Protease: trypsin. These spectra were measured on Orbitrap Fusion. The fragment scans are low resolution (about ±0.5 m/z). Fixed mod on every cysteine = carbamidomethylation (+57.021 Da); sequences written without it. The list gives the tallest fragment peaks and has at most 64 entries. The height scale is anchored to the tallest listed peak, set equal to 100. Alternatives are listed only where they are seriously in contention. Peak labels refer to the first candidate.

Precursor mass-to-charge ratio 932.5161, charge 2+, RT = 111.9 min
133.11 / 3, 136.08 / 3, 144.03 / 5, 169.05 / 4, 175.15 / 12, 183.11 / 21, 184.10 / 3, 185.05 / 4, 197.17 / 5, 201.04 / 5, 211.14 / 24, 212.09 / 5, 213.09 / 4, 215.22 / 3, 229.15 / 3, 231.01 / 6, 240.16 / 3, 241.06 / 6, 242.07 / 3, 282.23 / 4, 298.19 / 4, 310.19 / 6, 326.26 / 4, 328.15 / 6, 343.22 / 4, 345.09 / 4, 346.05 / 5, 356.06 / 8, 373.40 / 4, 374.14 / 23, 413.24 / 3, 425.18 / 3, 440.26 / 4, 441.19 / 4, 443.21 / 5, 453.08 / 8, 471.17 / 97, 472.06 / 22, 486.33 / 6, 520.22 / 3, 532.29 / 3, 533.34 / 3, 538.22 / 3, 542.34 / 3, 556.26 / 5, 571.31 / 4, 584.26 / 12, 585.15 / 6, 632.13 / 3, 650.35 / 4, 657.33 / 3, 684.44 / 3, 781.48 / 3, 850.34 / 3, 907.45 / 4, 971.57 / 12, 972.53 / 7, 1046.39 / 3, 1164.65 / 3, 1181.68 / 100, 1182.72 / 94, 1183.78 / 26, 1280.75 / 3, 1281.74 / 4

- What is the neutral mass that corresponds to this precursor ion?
  That works out to 1863.018 Da: (m/z − 1.00728) × 2.

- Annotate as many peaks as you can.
  1181.68 y11 | 471.17 b4 | 374.14 b3 | 472.06 b4 M+1 | 584.26 b5 | 175.15 y1 | 971.57 y9 | 356.06 b3-18 | 453.08 b4-18 | 241.06 b2-18 | 231.01 a2 | 486.33 y9^2 | 585.15 b5 M+1 | 556.26 a5 | 144.03 b1 | 346.05 a3 | 443.21 a4 | 1164.65 y11-17 | 1280.75 y12 | 532.29 y4

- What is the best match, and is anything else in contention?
  [Acetyl]-TDDPLVPLPAATVMLIR
P(correct): 0.99
Other possibilities: nothing close

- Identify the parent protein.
  NUDIX hydrolase (MSMEI_1017, I7FIX8), residues 2 to 18.

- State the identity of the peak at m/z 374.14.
  m/z 374.14 is assigned as b3, that is, the first 3 residues (TDD), charge 1+.